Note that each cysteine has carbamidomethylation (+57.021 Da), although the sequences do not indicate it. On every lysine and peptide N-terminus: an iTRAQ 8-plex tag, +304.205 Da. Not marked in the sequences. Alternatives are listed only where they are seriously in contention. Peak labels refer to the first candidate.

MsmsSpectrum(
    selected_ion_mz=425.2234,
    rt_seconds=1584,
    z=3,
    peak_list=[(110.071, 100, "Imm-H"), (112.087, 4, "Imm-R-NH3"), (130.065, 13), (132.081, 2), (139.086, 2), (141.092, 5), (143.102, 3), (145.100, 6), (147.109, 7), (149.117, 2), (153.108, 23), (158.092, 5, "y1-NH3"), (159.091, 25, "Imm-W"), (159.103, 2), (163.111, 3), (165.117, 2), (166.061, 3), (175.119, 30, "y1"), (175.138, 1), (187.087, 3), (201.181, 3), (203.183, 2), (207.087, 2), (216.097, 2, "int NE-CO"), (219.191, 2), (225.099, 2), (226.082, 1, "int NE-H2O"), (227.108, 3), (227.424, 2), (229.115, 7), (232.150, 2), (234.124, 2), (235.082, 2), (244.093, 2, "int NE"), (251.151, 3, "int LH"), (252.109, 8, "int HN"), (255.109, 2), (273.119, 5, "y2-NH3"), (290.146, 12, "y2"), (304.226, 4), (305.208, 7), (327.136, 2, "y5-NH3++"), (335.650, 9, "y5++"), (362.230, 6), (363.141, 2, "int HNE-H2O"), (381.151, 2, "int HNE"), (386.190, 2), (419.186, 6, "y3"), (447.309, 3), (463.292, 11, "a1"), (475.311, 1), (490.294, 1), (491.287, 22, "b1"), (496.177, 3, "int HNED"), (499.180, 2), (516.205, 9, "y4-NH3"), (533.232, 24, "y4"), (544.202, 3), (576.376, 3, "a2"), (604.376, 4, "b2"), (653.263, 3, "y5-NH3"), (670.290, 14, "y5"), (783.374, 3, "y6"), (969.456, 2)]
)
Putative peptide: WLHNEDR - firm, 99%
PTMs: only the fixed ones | Molecular formula: C49[13C]7H84N17[15N]O16 | Calculated mass: 1272.6518 Da | Precursor error: -2.7 ppm | Share of listed intensity explained: 70% | Bond coverage: 6 of 6 | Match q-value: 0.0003 | Source protein: Transaldolase (TALDO1, A0A452E613) | Precursor neutral mass: 1272.648 Da

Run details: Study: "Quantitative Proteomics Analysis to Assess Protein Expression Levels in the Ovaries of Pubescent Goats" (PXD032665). The sample comes from Capra hircus. Protein cleavage by trypsin. Acquisition instrument: Q Exactive HF.